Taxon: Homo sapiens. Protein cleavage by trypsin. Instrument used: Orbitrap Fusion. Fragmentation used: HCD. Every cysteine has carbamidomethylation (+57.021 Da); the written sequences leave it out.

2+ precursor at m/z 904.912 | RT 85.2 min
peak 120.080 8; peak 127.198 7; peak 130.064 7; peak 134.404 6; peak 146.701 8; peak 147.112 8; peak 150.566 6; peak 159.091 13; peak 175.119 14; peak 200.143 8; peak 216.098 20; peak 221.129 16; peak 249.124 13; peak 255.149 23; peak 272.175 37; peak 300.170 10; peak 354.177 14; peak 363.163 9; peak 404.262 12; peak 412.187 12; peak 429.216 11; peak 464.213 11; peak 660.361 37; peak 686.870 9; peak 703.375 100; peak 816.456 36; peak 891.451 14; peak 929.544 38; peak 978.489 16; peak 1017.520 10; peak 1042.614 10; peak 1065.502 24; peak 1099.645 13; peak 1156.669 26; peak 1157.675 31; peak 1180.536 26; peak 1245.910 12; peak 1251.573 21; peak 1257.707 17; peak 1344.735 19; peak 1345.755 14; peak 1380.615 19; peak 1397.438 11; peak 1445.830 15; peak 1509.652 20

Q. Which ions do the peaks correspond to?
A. y1 +K 147.112, y6 660.361, y9 +SGS 891.451, y10 +S 978.489, y11 +S 1065.502, y12 +D 1180.536, y13 +A 1251.573, y14 +E 1380.615, y15 +E 1509.652, b2 +WL 300.170, b3 +E 429.216, a2 272.175, W immonium 159.091

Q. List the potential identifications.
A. WLEEADSSSGSPTSIDK - 99%

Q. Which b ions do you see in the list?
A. b2 and b3.